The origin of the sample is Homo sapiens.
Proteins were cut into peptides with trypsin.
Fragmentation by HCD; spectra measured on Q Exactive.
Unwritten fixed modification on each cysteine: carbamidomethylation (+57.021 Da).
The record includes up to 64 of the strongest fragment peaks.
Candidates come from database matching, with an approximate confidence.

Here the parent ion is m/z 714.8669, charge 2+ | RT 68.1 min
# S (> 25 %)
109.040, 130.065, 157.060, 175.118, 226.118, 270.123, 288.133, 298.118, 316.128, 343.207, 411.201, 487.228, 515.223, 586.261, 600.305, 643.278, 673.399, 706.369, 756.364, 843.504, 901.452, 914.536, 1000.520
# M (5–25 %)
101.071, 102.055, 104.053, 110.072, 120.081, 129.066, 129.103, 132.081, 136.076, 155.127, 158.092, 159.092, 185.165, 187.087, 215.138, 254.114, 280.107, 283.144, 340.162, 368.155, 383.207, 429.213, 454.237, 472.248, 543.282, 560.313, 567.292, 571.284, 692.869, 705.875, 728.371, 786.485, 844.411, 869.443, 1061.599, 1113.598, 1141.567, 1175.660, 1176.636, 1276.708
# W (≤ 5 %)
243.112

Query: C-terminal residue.
Lysine, K.

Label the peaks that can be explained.
155.127,y1
343.207,y3
472.248,y4
543.282,y5
600.305,y6
901.452,y9
1000.520,y10
1113.598,y11
316.128,b2
429.213,b3
454.237,y4-H2O
298.118,b2-H2O
411.201,b3-H2O
567.292,b5-H2O
102.055,a1
288.133,a2
101.071,int. GA-CO
129.066,int. GA
104.053,immonium M
159.092,immonium W

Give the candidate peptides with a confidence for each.
- EWLVGMLGAESTK[Label:13C(6)15N(2)] - confident

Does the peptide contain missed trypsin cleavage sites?
Count: 0.

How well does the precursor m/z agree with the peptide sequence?
The m/z should be 714.8678 in theory, so the error is -1.2 ppm.

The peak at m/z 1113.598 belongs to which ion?
Ion y11 is the peak at m/z 1113.598: the last 11 residues (LVGMLGAESTK), charge 1+.